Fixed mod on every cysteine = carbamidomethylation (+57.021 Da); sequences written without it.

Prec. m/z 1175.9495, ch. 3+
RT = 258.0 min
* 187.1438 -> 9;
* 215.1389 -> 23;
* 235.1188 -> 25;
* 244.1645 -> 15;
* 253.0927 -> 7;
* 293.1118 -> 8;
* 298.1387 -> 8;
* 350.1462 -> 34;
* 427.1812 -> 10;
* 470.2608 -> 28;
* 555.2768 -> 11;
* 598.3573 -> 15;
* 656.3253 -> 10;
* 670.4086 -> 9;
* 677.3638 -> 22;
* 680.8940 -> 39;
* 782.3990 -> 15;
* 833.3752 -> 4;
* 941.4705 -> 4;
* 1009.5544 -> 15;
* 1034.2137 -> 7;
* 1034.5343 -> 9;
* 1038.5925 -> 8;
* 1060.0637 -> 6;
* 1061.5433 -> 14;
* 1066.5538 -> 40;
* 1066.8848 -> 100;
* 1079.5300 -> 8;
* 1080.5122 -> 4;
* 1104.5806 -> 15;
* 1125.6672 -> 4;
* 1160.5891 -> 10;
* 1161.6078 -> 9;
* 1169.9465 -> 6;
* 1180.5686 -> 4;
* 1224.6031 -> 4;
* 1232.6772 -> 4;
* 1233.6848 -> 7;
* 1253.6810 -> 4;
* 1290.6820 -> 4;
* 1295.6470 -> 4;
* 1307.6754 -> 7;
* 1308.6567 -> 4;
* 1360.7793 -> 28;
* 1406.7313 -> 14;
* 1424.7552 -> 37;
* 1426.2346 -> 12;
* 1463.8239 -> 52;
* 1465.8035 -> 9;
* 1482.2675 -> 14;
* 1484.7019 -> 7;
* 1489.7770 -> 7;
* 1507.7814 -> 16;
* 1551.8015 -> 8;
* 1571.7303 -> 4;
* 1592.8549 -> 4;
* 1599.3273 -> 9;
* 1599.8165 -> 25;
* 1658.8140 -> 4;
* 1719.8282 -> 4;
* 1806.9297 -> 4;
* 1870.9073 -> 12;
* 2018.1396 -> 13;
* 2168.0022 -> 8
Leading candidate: TLLPHDPTADVFVTPAEEKPIEIQWVKPEPK with an M+1 precursor
Confidence: 90%
Cleavages seen: 14 of 30; Protein: Ribosome biogenesis protein BRX1 homolog (BRIX1, Q8TDN6); Protein's organism: Homo sapiens; Observed mass: 3524.827 Da (M+1 peak); Order taken from the database: T1-L2, P4-H5, P7-D10, P15-K19, P20-I21, E22-V26, P28-E29, P30-K31
Ions assigned:
* 1066.8848 = y28+++ isotope
* 1463.8239 = y12
* 1066.5538 = y28+++
* 1424.7552 = y25++
* 350.1462 = int(PHD)
* 470.2608 = y4
* 1599.8165 = y28++ isotope
* 215.1389 = b2
* 677.3638 = b6
* 1507.7814 = b14
* 598.3573 = y5
* 244.1645 = y2
* 1009.5544 = y17++
* 1406.7313 = b13
* 1061.5433 = b10
* 1482.2675 = y26++
* 555.2768 = int(PAEEK)
* 1160.5891 = b11
* 427.1812 = int(PAEE)
* 187.1438 = a2
* 1599.3273 = y28++
* 298.1387 = int(PAE)
* 1489.7770 = b14-H2O
* 1307.6754 = b12
* 1060.0637 = y18++
* 1169.9465 = precursor-NH3+++
* 1232.6772 = y21++
* 1253.6810 = y10

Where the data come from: The sample material stems from Homo sapiens. The digesting enzyme was trypsin. The data were collected using HCD fragmentation.